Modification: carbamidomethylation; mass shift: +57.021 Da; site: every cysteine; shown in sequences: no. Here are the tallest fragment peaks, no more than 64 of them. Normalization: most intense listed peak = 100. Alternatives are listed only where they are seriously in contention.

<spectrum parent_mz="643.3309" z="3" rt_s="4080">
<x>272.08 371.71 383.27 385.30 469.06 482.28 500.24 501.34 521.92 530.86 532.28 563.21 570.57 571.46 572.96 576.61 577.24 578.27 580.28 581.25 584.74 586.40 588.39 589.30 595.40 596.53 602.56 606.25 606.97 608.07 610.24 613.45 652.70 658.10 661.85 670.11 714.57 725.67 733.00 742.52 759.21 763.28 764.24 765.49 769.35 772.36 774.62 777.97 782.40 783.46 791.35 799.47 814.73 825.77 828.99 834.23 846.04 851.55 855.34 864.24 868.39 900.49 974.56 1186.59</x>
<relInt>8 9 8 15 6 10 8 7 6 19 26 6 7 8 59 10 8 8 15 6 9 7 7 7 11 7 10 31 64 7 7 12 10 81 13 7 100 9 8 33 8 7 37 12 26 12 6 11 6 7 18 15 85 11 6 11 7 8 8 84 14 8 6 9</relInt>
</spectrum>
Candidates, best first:
1. TYQNVYVCTGPLFLPR (0.99)
Chemical formula: C89H134N22O24S
Theoretical neutral mass: 1926.9662 Da
Error: +2.4 ppm
Matched intensity: 27%
Residues the ladder does not order: T1-V5, P11-L12, P15-R16
Peak labels:
742.52,y6
606.25,b5
769.35,b6
532.28,y4
530.86,y9++
799.47,y7
580.28,y10++
385.30,y3
868.39,b7
661.85,y11++
772.36,b13++
584.74,b10-H2O++
371.71,y6++
1186.59,b10
900.49,y8
571.46,y10-H2O++
272.08,y2
589.30,b5-NH3
828.99,b14++
521.92,y9-H2O++
782.40,y7-NH3

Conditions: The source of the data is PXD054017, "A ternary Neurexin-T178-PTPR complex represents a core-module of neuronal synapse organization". The study covers Mus musculus and Rattus norvegicus. Sample details: material: brain membrane fraction; treatment: affinity purification with anti-NRX1-3; method: Orbitrap Elite, CID top10. Peptides were generated by digestion with trypsin. These are CID spectra. Fragment masses are of low resolution, good to about 0.5 m/z.